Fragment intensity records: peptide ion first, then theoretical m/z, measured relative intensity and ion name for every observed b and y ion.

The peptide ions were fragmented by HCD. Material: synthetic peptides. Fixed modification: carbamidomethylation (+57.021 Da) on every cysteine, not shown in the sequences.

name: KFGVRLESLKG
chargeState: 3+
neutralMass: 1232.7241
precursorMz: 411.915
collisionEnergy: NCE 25
mz: [1030.604, 917.520, 646.377, 579.853, 553.322, 533.293, 515.806, 479.788, 459.264, 432.261, 415.748, 404.250, 401.743, 351.227, 317.218, 294.684, 276.171, 204.134]
intensity: [4, 20, 5, 11, 1000, 6, 275, 409, 71, 2, 18, 25, 8, 3, 8, 4, 17, 103]
label: ["b9", "b8", "y6", "b10^2+", "y10^2+", "y5", "b9^2+", "y9^2+", "b8^2+", "b4", "b7^2+", "y4", "y7^2+", "b6^2+", "y3", "b5^2+", "b2", "y2"]

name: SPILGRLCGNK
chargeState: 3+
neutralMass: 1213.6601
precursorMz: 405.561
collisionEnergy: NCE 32
mz: [1030.583, 917.499, 804.414, 747.393, 591.292, 564.321, 534.785, 515.795, 478.208, 477.763, 459.253, 411.260, 402.711, 374.200, 318.177, 298.176, 261.156, 185.092, 147.113]
intensity: [13, 130, 163, 4, 30, 62, 4, 566, 39, 4, 1000, 7, 234, 9, 52, 56, 38, 210, 157]
label: ["y9", "y8", "y7", "y6", "y5", "y10^2+", "b10^2+", "y9^2+", "y4", "b9^2+", "y8^2+", "b4", "y7^2+", "y6^2+", "y3", "b3", "y2", "b2", "y1"]

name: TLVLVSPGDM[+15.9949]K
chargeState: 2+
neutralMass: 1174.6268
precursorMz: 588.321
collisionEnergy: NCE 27
mz: [961.502, 862.434, 749.350, 650.281, 613.392, 563.249, 526.360, 481.255, 466.197, 431.721, 427.292, 409.175, 375.179, 325.644, 314.207, 294.148, 282.128, 215.139, 147.113]
intensity: [537, 728, 707, 848, 19, 572, 80, 58, 30, 16, 275, 19, 12, 3, 700, 102, 9, 1000, 11]
label: ["y9", "y8", "y7", "y6", "b6", "y5", "b5", "y9^2+", "y4", "y8^2+", "b4", "y3", "y7^2+", "y6^2+", "b3", "y2", "y5^2+", "b2", "y1"]

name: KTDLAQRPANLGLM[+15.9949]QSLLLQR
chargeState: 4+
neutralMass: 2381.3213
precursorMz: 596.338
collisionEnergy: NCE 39
mz: [857.520, 763.411, 729.462, 689.894, 642.430, 633.352, 548.299, 529.346, 458.261, 416.262, 303.178, 175.119, 173.092]
intensity: [224, 166, 414, 401, 586, 721, 320, 657, 59, 492, 292, 1000, 51]
label: ["y7", "b14^2+", "y6", "b13^2+", "y5", "b12^2+", "b10^2+", "y4", "b4", "y3", "y2", "y1", "b3^2+"]

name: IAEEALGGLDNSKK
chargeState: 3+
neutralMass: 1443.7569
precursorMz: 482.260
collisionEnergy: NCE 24
mz: [1131.600, 1002.558, 931.521, 818.437, 761.415, 741.378, 704.394, 666.344, 630.825, 627.335, 591.310, 566.304, 514.251, 501.783, 476.283, 466.264, 443.214, 409.722, 381.211, 352.701, 314.171, 296.158, 185.128, 147.113]
intensity: [6, 48, 60, 264, 59, 8, 9, 1000, 761, 8, 60, 146, 59, 90, 31, 51, 25, 86, 23, 7, 37, 5, 217, 20]
label: ["y11", "y10", "y9", "y8", "y7", "b8", "y6", "y13^2+", "y12^2+", "b6", "y5", "y11^2+", "b5", "y10^2+", "y4", "y9^2+", "b4", "y8^2+", "y7^2+", "y6^2+", "b3", "y5^2+", "b2", "y1"]

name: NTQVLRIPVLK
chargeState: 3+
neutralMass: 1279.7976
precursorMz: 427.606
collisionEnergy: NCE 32
mz: [937.656, 838.587, 712.410, 583.885, 569.402, 533.361, 469.331, 456.318, 419.797, 363.255, 359.265, 260.197, 228.663, 216.098, 147.113]
intensity: [103, 114, 52, 87, 80, 228, 387, 369, 334, 97, 87, 695, 114, 143, 1000]
label: ["y8", "y7", "b6", "y10^2+", "y5", "y9^2+", "y8^2+", "y4", "y7^2+", "y6^2+", "y3", "y2", "y4^2+", "b2", "y1"]

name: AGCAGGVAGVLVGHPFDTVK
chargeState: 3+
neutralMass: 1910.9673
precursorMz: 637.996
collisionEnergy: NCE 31
mz: [1339.737, 1268.700, 1211.678, 1112.610, 999.526, 900.457, 883.438, 843.436, 812.446, 776.928, 748.417, 719.906, 706.377, 670.372, 634.854, 609.324, 606.343, 556.809, 500.267, 462.256, 360.134, 347.229, 289.096, 246.181, 147.113, 129.066]
intensity: [63, 151, 59, 327, 387, 610, 68, 190, 566, 1000, 314, 109, 486, 561, 369, 52, 88, 144, 63, 66, 106, 94, 792, 55, 246, 130]
label: ["y13", "y12", "y11", "y10", "y9", "y8", "b19^2+", "y7", "y17^2+", "y16^2+", "y15^2+", "y14^2+", "y6", "y13^2+", "y12^2+", "y5", "y11^2+", "y10^2+", "y9^2+", "y4", "b4", "y3", "b3", "y2", "y1", "b2"]

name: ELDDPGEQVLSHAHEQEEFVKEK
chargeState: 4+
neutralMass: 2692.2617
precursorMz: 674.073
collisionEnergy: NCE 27
mz: [1165.573, 1111.048, 1062.521, 1036.531, 1034.011, 983.432, 969.489, 908.472, 905.460, 884.363, 855.926, 855.414, 817.719, 799.384, 779.377, 755.868, 741.034, 708.683, 689.676, 687.338, 660.807, 651.820, 650.387, 646.662, 627.262, 603.976, 583.290, 570.953, 533.258, 503.319, 473.188, 404.250, 358.161, 276.155, 243.134, 147.113]
intensity: [3, 4, 15, 5, 6, 3, 20, 5, 29, 6, 47, 7, 129, 41, 98, 15, 1000, 78, 14, 10, 15, 11, 10, 17, 4, 8, 5, 10, 7, 4, 10, 9, 4, 10, 29, 9]
label: ["y9", "y19^2+", "y18^2+", "y8", "y17^2+", "b9", "y16^2+", "y7", "y15^2+", "b8", "y14^2+", "y22^3+", "y21^3+", "y13^2+", "y20^3+", "y12^2+", "y19^3+", "y18^3+", "y17^3+", "y11^2+", "b12^2+", "y10^2+", "y5", "y16^3+", "b6", "y15^3+", "y9^2+", "y14^3+", "y13^3+", "y4", "b4", "y3", "b3", "y2", "b2", "y1"]

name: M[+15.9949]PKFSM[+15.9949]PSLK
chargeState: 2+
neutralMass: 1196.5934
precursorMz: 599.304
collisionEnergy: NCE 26
mz: [1051.495, 953.512, 825.417, 754.326, 678.349, 525.786, 520.259, 477.260, 444.282, 373.190, 260.197, 245.095, 147.113]
intensity: [131, 176, 814, 118, 147, 122, 117, 1000, 105, 98, 82, 103, 546]
label: ["b9", "y8", "y7", "b6", "y6", "y9^2+", "b4", "y8^2+", "y4", "b3", "y2", "b2", "y1"]